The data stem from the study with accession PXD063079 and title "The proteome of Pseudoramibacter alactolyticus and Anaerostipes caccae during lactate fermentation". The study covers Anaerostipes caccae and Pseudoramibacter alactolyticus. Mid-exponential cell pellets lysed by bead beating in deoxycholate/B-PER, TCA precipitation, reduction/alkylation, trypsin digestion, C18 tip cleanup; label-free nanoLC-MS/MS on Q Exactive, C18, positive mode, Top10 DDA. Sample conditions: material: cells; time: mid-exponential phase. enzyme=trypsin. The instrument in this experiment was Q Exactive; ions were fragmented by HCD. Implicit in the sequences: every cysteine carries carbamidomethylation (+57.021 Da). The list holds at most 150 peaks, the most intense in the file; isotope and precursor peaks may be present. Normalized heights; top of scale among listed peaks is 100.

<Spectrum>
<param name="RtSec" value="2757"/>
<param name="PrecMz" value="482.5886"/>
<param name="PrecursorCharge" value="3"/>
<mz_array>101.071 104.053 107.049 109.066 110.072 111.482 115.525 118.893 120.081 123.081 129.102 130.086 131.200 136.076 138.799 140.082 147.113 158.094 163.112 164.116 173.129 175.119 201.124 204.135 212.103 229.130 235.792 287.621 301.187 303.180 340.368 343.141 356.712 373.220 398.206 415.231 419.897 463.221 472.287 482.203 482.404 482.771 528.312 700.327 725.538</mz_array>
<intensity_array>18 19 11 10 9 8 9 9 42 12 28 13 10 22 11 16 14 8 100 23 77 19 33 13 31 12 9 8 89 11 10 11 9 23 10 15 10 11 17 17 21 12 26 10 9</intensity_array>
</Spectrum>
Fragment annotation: 147.11 y1, 204.14 y2, 301.19 y3, 415.23 y4, 528.31 y5, 201.12 b2, 463.22 b4, 129.10 y1-H2O, 130.09 y1-NH3, 398.21 y4-NH3, 173.13 a2, 212.10 PN internal, 104.05 immonium M, 120.08 immonium F
ID: TVFDPNMILNPGK (firm)
Formula: C65H104N16O19S
Cleavages seen: 7 of 12
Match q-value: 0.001
Measured neutral mass: 1444.744 Da